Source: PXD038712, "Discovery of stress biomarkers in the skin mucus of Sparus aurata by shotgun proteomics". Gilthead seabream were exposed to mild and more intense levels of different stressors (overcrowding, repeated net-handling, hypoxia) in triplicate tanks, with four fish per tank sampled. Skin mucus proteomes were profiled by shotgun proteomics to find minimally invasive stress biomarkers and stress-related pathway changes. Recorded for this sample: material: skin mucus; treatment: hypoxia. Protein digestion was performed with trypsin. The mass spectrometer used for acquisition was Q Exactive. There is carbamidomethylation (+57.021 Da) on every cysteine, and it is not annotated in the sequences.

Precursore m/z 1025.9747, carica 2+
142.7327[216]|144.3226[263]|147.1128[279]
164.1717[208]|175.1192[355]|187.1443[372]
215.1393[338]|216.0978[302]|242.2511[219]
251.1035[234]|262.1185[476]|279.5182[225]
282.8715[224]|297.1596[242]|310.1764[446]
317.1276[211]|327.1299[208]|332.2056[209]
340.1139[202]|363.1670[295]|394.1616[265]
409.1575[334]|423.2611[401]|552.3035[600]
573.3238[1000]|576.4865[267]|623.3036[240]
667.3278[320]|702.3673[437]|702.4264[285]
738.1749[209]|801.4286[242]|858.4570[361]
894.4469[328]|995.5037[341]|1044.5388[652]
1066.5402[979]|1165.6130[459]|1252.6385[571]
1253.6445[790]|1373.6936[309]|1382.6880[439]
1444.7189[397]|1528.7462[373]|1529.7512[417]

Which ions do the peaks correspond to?
147.1128 is y1 | 262.1185 is b2 | 310.1764 is y2 | 363.1670 is b3 | 423.2611 is y3 | 552.3035 is y4 | 667.3278 is y5 | 894.4469 is y7 | 995.5037 is y8 | 1066.5402 is y9 | 1165.6130 is y10 | 1252.6385 is y11 | 1253.6445 is y11 M+1 | 1528.7462 is y13 | 1529.7512 is y13 M+1

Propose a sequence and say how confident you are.
* FNTCFESVATNIDEIYK (0.99)

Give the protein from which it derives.
Structural maintenance of chromosomes protein (SMC1A, A0A671XB76), residues 1069 to 1085.

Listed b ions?
b2 and b3.

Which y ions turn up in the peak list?
y1, y2, y3, y4, y5, y7, y8, y9, y10, y11 and y13.